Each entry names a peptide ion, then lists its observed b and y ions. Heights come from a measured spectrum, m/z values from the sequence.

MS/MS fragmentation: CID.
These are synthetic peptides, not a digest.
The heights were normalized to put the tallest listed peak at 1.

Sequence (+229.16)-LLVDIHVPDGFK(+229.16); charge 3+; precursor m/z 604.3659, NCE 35
'1019.65' '0.13' (b7)
'920.58' '0.06' (b6)
'891.51' '0.04' (y6)
'792.45' '1.00' (y5)
'783.52' '0.19' (b5)
'718.41' '0.01' (b11++)
'695.39' '0.08' (y4)
'670.43' '0.38' (b4)
'616.37' '0.04' (b9++)
'580.37' '0.16' (y3)
'571.33' '0.38' (y8++)
'558.85' '0.04' (b8++)
'555.41' '0.02' (b3)
'523.34' '0.02' (y2)
'514.79' '0.02' (y7++)
'510.33' '0.73' (b7++)
'460.79' '1.00' (b6++)
'446.26' '0.06' (y6++)
'396.73' '0.36' (y5++)
'376.28' '0.08' (y1)

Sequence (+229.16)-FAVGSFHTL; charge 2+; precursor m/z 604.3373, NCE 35
'975.52' '0.08' (b7)
'838.47' '0.44' (b6)
'831.44' '0.02' (y8)
'760.40' '0.02' (y7)
'691.40' '0.08' (b5)
'661.33' '0.03' (y6)
'547.34' '0.25' (b3)
'538.79' '1.00' (b8++)
'517.28' '0.33' (y4)
'488.27' '0.81' (b7++)
'448.28' '0.04' (b2)
'416.22' '0.11' (y8++)
'380.70' '0.01' (y7++)
'377.24' '0.03' (b1)
'370.21' '0.06' (y3)
'233.15' '0.03' (y2)

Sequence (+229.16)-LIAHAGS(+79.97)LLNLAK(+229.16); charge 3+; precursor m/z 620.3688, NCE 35
'1067.61' '0.01' (y7)
'900.61' '0.07' (y6)
'792.49' '0.04' (b6)
'787.52' '0.23' (y5)
'758.93' '0.03' (y12++)
'742.42' '0.40' (b12++)
'735.47' '0.04' (b5)
'706.90' '1.00' (b11++)
'702.38' '0.02' (y11++)
'674.44' '0.85' (y4)
'666.87' '0.05' (y10++)
'664.43' '0.20' (b4)
'650.35' '0.95' (b10++)
'598.34' '0.19' (y9++)
'593.33' '0.61' (b9++)
'562.82' '0.11' (y8++)
'560.40' '0.41' (y3)
'536.79' '0.08' (b8++)
'534.31' '0.03' (y7++)
'527.38' '0.21' (b3)
'480.25' '0.04' (b7++)
'456.34' '0.07' (b2)
'450.81' '0.01' (y6++)
'447.31' '0.94' (y2)
'396.75' '0.22' (b6++)
'394.27' '0.01' (y5++)
'376.28' '0.52' (y1)
'368.24' '0.07' (b5++)
'343.25' '0.03' (b1)
'332.72' '0.08' (b4++)

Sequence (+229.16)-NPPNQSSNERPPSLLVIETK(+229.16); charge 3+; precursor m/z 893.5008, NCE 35
'1610.97' '0.02' (y12)
'1353.67' '0.02' (b10)
'1325.82' '0.17' (y10)
'1228.77' '0.01' (y9)
'1197.57' '0.07' (b9)
'1168.14' '1.00' (y19++)
'1152.11' '0.07' (b19++)
'1119.62' '0.12' (y18++)
'1101.59' '0.14' (b18++)
'1071.09' '0.03' (y17++)
'1068.53' '0.03' (b8)
'1044.69' '0.02' (y7)
'1037.07' '0.03' (b17++)
'1014.07' '0.03' (y16++)
'980.53' '0.04' (b16++)
'954.48' '0.02' (b7)
'950.04' '0.07' (y15++)
'931.60' '0.06' (y6)
'874.45' '0.09' (b14++)
'867.45' '0.03' (b6)
'863.01' '0.03' (y13++)
'818.52' '0.13' (y5)
'817.91' '0.05' (b13++)
'780.42' '0.11' (b5)
'774.39' '0.03' (b12++)
'741.47' '0.14' (y11++)
'725.87' '0.04' (b11++)
'719.45' '0.10' (y4)
'677.34' '0.16' (b10++)
'663.42' '0.09' (y10++)
'606.37' '0.08' (y3)
'477.32' '0.08' (y2)
'441.27' '0.02' (b2)
'376.28' '0.11' (y1)
'344.21' '0.18' (b1)

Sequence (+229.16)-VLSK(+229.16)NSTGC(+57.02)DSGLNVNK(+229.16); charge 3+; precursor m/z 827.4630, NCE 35
'1594.77' '0.02' (y13)
'1520.81' '0.04' (b10)
'1480.73' '0.02' (y12)
'1405.79' '0.01' (b9)
'1393.69' '0.03' (y11)
'1292.65' '0.09' (y10)
'1245.76' '0.02' (b8)
'1235.63' '0.03' (y9)
'1188.74' '0.03' (b7)
'1087.69' '0.02' (b6)
'1076.58' '0.42' (y16++)
'1075.59' '0.09' (y8)
'1053.06' '0.19' (b16++)
'1020.03' '0.20' (y15++)
'1000.66' '0.04' (b5)
'996.04' '0.31' (b15++)
'976.52' '0.06' (y14++)
'960.57' '0.60' (y7)
'946.50' '0.58' (b14++)
'889.48' '0.34' (b13++)
'886.61' '0.03' (b4)
'873.54' '0.16' (y6)
'832.94' '0.13' (b12++)
'816.51' '0.08' (y5)
'804.43' '0.13' (b11++)
'760.91' '1.00' (b10++)
'740.87' '0.01' (y12++)
'703.43' '0.42' (y4)
'623.38' '0.07' (b8++)
'594.87' '0.11' (b7++)
'589.39' '0.17' (y3)
'544.35' '0.08' (b6++)
'529.35' '0.04' (b3)
'500.83' '0.09' (b5++)
'490.32' '0.26' (y2)
'443.81' '0.05' (b4++)
'442.32' '0.09' (b2)
'376.28' '0.10' (y1)
'329.24' '0.11' (b1)

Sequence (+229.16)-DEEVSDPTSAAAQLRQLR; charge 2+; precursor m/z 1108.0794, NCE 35
'1870.96' '0.01' (y17)
'1311.75' '0.76' (y12)
'1021.02' '0.02' (b17++)
'935.98' '0.39' (y17++)
'904.41' '1.00' (b6)
'871.46' '0.02' (y16++)
'806.94' '0.06' (y15++)
'789.38' '0.04' (b5)
'702.35' '0.06' (b4)
'656.38' '0.40' (y12++)
'603.28' '0.10' (b3)
'474.24' '0.04' (b2)
'345.20' '0.02' (b1)

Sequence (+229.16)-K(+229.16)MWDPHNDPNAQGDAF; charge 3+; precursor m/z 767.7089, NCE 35
'1282.54' '0.19' (y12)
'1068.52' '0.01' (b15++)
'1048.43' '0.01' (y10)
'1033.00' '0.01' (b14++)
'1019.57' '0.10' (b4)
'975.49' '0.02' (b13++)
'946.98' '0.07' (b12++)
'882.95' '0.13' (b11++)
'847.43' '0.07' (b10++)
'819.36' '0.09' (y8)
'790.41' '0.01' (b9++)
'741.88' '0.46' (b8++)
'718.47' '0.02' (b2)
'684.37' '0.09' (b7++)
'627.35' '0.06' (b6++)
'608.27' '0.01' (y6)
'558.82' '0.01' (b5++)
'537.23' '0.02' (y5)
'510.29' '1.00' (b4++)
'452.78' '0.02' (b3++)
'359.74' '0.01' (b2++)

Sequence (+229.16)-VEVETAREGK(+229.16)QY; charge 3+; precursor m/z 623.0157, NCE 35
'858.48' '0.16' (b6)
'853.46' '0.29' (y5)
'787.44' '0.18' (b5)
'769.90' '0.61' (y11++)
'724.42' '0.35' (y4)
'705.38' '0.80' (y10++)
'686.39' '0.73' (b4)
'667.40' '0.06' (y3)
'655.85' '0.10' (y9++)
'591.33' '1.00' (y8++)
'572.31' '0.16' (b8++)
'557.35' '0.35' (b3)
'540.80' '0.14' (y7++)
'507.79' '0.20' (b7++)
'505.29' '0.06' (y6++)
'458.28' '0.43' (b2)
'329.24' '0.18' (b1)

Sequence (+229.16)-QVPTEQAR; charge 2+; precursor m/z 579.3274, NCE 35
'983.54' '0.29' (b7)
'912.50' '0.21' (b6)
'800.43' '0.38' (y7)
'784.44' '0.38' (b5)
'701.36' '1.00' (y6)
'655.40' '0.13' (b4)
'604.30' '0.07' (y5)
'554.35' '0.07' (b3)
'503.26' '0.08' (y4)
'457.30' '0.94' (b2)
'374.21' '0.29' (y3)
'358.23' '0.61' (b1)
'302.66' '0.01' (y5++)
'252.13' '0.02' (y4++)
'246.16' '0.04' (y2)
'175.12' '0.10' (y1)

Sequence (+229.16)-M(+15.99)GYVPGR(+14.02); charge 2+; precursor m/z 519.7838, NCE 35
'850.43' '0.40' (b6)
'793.41' '0.04' (b5)
'696.36' '1.00' (b4)
'662.36' '0.79' (y6)
'605.34' '0.14' (y5)
'597.29' '0.19' (b3)
'442.28' '0.25' (y4)
'434.23' '0.11' (b2)
'377.21' '0.30' (b1)
'343.21' '0.45' (y3)
'303.17' '0.01' (y5++)
'246.16' '0.02' (y2)
'189.13' '0.34' (y1)

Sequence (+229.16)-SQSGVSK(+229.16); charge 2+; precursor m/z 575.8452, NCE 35
'834.49' '0.44' (y6)
'775.41' '0.37' (b6)
'706.43' '0.97' (y5)
'688.38' '0.62' (b5)
'619.40' '0.66' (y4)
'589.31' '0.36' (b4)
'532.29' '0.53' (b3)
'463.31' '1.00' (y2)
'445.26' '0.62' (b2)
'376.28' '0.67' (y1)
'317.20' '0.45' (b1)

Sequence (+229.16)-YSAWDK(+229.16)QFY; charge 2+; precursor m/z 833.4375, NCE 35
'1273.64' '0.26' (y8)
'1209.67' '0.03' (b6)
'1186.61' '0.11' (y7)
'1115.57' '0.17' (y6)
'929.49' '0.16' (y5)
'852.41' '1.00' (b5)
'814.47' '0.67' (y4)
'742.90' '0.44' (b8++)
'737.38' '0.09' (b4)
'669.37' '0.68' (b7++)
'605.34' '0.24' (b6++)
'551.30' '0.14' (b3)
'480.27' '0.13' (b2)
'393.23' '0.15' (b1)

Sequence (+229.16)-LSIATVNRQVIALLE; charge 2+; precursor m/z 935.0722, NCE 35
'1609.00' '0.01' (b13)
'1526.89' '0.06' (y14)
'1495.92' '0.03' (b12)
'1439.86' '0.02' (y13)
'1424.88' '0.04' (b11)
'1326.77' '0.11' (y12)
'1311.79' '0.03' (b10)
'1255.74' '0.05' (y11)
'1154.69' '0.03' (y10)
'1084.67' '0.01' (b8)
'1055.62' '0.03' (y9)
'861.55' '0.62' (b14++)
'814.52' '0.04' (b6)
'805.00' '1.00' (b13++)
'748.46' '0.76' (b12++)
'715.46' '0.04' (b5)
'712.94' '0.28' (b11++)
'657.42' '0.05' (y6)
'656.40' '0.12' (b10++)
'614.41' '0.04' (b4)
'606.87' '0.06' (b9++)
'543.37' '0.08' (b3)
'542.84' '0.02' (b8++)
'430.29' '0.05' (b2)
'343.25' '0.03' (b1)